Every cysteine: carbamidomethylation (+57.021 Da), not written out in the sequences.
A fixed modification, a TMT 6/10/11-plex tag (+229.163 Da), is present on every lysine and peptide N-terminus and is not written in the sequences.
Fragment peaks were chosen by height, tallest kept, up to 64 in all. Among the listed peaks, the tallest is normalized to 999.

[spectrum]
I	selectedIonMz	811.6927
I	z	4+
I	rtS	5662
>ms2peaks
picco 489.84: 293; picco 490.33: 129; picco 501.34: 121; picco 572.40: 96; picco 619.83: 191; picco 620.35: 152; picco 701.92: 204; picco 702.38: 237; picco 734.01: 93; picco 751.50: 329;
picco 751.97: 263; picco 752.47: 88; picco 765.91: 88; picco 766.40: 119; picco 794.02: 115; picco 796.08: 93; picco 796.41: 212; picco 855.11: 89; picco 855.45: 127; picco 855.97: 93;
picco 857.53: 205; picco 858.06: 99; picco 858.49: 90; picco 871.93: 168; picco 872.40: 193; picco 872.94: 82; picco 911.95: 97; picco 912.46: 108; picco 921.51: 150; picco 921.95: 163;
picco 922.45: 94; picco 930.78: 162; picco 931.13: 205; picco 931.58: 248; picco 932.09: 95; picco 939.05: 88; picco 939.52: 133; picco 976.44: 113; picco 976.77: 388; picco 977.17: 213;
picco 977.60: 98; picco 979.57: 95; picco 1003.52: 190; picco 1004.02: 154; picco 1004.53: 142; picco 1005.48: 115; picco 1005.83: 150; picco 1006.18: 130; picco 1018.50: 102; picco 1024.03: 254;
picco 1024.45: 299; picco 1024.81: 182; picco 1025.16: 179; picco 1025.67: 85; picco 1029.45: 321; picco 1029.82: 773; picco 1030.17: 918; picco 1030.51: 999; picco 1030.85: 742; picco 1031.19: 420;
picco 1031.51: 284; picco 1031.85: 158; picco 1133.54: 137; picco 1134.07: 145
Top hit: SHGGLGGSYKVIVYEMENFQGKR
Confidence: very strong
Competing matches: none in contention
Modified residues: only the fixed ones; Formula: C137[13C]12H234N35[15N]3O40S; Monoisotopic mass: 3242.7479 Da; Precursor error: -1.9 ppm; Matched intensity: 14%; Cleavages seen: 7 of 22; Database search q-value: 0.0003; Species: Bos taurus; Order not shown by the fragments: H2-K10, I12-V13, M16-E17, N18-R23
Peaks accounted for: {"b10++": 701.92, "b11++": 751.50, "b13++": 857.53, "y12++": 871.93, "y13++": 921.51, "b14++": 939.05, "y22+++": 976.77, "b15++": 1003.52, "b17++": 1133.54}

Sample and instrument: Organisms in this study: Homo sapiens and Bos taurus. The study maps C-terminal cyclic imide post-translational modifications in proteins and tests whether the E3 ligase adaptor cereblon recognises them as degrons. Proteomes of tissues (red blood cells, bovine lens) and human cell lines were profiled by TMT-labelled quantitative proteomics to see how cereblon regulates these modifications globally. Recorded for this sample: material: eye lens; extract: tryptic peptides, high-pH reversed-phase fraction; fraction: 4. Proteolysis was carried out with trypsin. Mass spectrometer Orbitrap Fusion Lumos, fragmentation CID. The fragment scans are low resolution (about ±0.5 m/z).